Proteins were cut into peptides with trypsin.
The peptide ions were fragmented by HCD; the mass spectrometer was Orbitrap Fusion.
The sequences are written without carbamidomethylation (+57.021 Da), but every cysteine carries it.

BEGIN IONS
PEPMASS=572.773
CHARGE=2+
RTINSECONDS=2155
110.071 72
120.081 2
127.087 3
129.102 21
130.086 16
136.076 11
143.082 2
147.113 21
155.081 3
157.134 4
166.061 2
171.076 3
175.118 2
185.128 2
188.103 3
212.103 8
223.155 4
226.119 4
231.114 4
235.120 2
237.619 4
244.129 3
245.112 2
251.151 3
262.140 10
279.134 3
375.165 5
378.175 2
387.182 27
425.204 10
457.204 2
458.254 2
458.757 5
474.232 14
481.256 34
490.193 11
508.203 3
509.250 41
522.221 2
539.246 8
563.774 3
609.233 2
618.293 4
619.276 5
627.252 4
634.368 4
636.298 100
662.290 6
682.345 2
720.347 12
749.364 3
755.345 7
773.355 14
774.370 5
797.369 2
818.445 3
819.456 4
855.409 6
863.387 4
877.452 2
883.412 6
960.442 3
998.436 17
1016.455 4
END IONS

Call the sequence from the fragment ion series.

The 2+ precursor at m/z 572.773 corresponds to a neutral mass of 1143.531 Da.

Take water plus a proton (19.018) as the start and read the y series from the C-terminus:
y1 147.113: +128.095 = K
y2 262.140: +115.027 = D
y3 425.204: +163.064 = Y
y4 539.246: +114.042 = N
y5 636.298: +97.052 = P
y6 773.355: +137.057 = H
What remains between the final y ion and the whole peptide (MH+)? 371.18 = an unresolved gap

The b series is read from the N-terminus and starts from a proton (1.007):
b 509.250: +508.243 = an unresolved gap
b 720.347: +211.097 = possibly N + P
b 883.412: +163.065 = Y
b 998.436: +115.024 = D
Last b -> MH+ - H2O (whole peptide): 128.09 = K

What the steps support is (371.18 Da)HPNYDK; they leave the rest open.

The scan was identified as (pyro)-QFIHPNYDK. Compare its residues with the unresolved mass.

Gap 371.18 -> (pyro)-QFI (371.185)
The whole peptide comes to 1143.535 Da, against 1143.531 measured.

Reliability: 99%
Ion assignments: 147.113 (y1), 262.140 (y2), 425.204 (y3), 539.246 (y4), 636.298 (y5), 773.355 (y6), 387.182 (y6++), 509.250 (b4), 720.347 (b6), 883.412 (b7), 998.436 (b8), 129.102 (y1-H2O), 130.086 (y1-NH3), 244.129 (y2-H2O), 245.112 (y2-NH3), 522.221 (y4-NH3), 618.293 (y5-H2O), 619.276 (y5-NH3), 755.345 (y6-H2O), 378.175 (y6-H2O++), 231.114 (a2), 481.256 (a4), 855.409 (a7), 563.774 (parent-H2O++), 212.103 (int. PN), 223.155 (int. IH-CO), 235.120 (int. HP), 251.151 (int. IH), 375.165 (int. PNY), 490.193 (int. PNYD), 110.071 (Imm-H), 120.081 (Imm-F), 136.076 (Imm-Y)